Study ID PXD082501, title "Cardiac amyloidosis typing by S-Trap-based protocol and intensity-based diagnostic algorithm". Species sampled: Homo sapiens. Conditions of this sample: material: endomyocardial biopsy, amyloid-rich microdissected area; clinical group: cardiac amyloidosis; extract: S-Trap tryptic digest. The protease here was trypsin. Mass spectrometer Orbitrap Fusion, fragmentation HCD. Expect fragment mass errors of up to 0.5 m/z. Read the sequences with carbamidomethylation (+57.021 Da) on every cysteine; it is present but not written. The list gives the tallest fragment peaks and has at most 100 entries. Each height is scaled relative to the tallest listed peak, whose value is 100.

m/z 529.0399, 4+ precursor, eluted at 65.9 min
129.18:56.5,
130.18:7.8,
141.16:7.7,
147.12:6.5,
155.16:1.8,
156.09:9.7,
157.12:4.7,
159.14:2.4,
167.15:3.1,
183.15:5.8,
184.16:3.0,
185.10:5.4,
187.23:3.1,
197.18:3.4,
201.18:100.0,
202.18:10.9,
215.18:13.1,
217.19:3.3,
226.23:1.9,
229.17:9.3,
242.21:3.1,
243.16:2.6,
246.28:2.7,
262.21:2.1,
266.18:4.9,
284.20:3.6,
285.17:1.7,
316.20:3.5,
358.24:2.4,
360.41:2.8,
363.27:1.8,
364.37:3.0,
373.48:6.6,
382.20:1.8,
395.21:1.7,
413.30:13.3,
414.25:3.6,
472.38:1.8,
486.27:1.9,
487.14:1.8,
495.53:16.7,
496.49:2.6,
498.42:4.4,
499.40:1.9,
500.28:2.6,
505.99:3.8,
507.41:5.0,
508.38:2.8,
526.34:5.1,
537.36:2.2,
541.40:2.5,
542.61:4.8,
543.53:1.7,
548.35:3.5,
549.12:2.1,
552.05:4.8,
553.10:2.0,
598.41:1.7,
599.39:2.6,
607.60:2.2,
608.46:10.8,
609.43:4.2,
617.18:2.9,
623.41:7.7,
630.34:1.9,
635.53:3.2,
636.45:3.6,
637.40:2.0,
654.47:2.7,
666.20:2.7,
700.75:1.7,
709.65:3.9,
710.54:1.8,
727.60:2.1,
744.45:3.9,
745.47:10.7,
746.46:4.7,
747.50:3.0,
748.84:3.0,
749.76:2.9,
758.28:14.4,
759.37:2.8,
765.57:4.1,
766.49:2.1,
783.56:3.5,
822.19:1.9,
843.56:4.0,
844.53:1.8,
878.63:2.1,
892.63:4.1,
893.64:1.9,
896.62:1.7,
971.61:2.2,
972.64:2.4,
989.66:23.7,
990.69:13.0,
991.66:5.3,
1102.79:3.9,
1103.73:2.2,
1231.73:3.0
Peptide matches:
#1 DIEIKPSVELPFHTFNVK: confident
Calculated mass: 2112.1255 Da
Precursor mass error: +2.3 ppm
Share of listed intensity explained: 55%
Backbone bonds with an ion: 15 of 17
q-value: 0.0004
Neutral mass: 2112.130 Da
Stretches of unproven order: D1-I2, I4-K5
Labelled peaks:
201.18  a2
129.18  y1-H2O
989.66  y8
495.53  y8 2+
758.28  y13 2+
990.69  y8 iso1
608.46  y5
745.47  y6
229.17  b2
147.12  y1
507.41  y4
552.05  y9 2+
746.46  y6 iso1
609.43  y5 iso1
892.63  y7
1102.79  y9
709.65  y12 2+
783.56  b7
1231.73  y10
360.41  y3
246.28  y2
599.39  b5
358.24  b3
971.61  y8-H2O
1103.73  y9 iso1
878.63  y15 2+
893.64  y7 iso1